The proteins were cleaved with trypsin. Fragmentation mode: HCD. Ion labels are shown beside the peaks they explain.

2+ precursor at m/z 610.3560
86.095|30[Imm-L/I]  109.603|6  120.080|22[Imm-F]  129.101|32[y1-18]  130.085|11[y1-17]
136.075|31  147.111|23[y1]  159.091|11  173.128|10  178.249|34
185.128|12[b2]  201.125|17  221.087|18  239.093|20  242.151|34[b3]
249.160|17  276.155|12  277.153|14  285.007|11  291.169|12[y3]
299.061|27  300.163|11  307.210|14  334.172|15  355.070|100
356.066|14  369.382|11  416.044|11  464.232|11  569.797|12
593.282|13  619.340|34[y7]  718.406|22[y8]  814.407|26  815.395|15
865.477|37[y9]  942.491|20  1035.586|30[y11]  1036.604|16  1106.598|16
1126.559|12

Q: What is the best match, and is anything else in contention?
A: IAGLFVSGAISGK - 0.99

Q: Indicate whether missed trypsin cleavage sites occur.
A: Zero.

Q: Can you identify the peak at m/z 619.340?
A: The ion at m/z 619.340 is y7, corresponding to the last 7 residues (SGAISGK), charge 1+.

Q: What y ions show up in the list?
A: y1, y3, y7, y8, y9 and y11.

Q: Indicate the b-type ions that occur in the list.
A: b2 and b3.